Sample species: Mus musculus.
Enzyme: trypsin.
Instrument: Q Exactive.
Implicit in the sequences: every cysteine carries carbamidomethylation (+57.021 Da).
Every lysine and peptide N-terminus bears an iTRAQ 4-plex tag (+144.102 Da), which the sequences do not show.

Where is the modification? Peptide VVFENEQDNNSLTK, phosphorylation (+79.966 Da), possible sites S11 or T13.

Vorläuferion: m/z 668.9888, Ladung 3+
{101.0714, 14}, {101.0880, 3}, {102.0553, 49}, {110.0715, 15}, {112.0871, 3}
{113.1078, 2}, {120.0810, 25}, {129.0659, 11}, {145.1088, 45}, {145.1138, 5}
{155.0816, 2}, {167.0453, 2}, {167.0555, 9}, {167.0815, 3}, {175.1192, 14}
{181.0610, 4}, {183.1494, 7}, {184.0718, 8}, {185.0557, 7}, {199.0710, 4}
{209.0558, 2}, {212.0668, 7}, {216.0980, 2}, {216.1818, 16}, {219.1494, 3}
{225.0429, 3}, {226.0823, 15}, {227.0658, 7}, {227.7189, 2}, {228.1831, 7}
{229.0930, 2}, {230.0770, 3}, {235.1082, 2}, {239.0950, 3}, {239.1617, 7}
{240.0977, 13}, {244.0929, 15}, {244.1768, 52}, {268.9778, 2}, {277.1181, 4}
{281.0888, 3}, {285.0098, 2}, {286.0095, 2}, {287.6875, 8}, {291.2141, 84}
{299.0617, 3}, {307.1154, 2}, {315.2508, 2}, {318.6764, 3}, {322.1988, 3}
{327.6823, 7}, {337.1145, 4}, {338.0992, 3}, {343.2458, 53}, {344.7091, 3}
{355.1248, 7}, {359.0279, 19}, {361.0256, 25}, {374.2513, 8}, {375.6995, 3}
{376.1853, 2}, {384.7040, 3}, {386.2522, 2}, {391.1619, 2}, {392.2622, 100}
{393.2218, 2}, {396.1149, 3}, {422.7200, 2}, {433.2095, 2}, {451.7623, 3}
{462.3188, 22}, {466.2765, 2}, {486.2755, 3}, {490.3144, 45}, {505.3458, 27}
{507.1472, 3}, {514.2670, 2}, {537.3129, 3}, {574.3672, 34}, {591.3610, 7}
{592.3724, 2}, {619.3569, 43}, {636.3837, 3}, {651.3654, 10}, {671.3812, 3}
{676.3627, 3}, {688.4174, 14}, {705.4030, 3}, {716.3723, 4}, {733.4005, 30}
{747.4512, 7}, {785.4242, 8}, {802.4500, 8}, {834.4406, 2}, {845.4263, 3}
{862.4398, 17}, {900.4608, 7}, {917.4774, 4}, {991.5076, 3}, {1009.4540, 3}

Answer: S11 (VVFENEQDNNS(+79.97)LTK). y2 at 392.2622 and y3 at 505.3458 will fit S11 but will not fit T13.

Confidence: 99%
Fragment ions:
| m/z | ion |
|---|---|
| 291.2141 | y1 |
| 392.2622 | y2 |
| 505.3458 | y3 |
| 244.1768 | b1 |
| 343.2458 | b2 |
| 490.3144 | b3 |
| 619.3569 | b4 |
| 733.4005 | b5 |
| 862.4398 | b6 |
| 374.2513 | y2-18 |
| 574.3672 | y4-98 |
| 287.6875 | y4-98^2 |
| 344.7091 | y5-98^2 |
| 802.4500 | y6-98 |
| 917.4774 | y7-98 |
| 716.3723 | b5-17 |
| 216.1818 | a1 |
| 315.2508 | a2 |
| 462.3188 | a3 |
| 591.3610 | a4 |
| 705.4030 | a5 |
| 216.0980 | int EN-28 |
| 226.0823 | int EN-18 |
| 229.0930 | int NN |
| 230.0770 | int DN |
| 244.0929 | int EN |
| 277.1181 | int FE |
| 281.0888 | int S(+79.97)L |
| 376.1853 | int VFE |
| 391.1619 | int FEN |
| 101.0714 | immonium Q |
| 102.0553 | immonium E |
| 120.0810 | immonium F |
| 145.1088 | intact tag |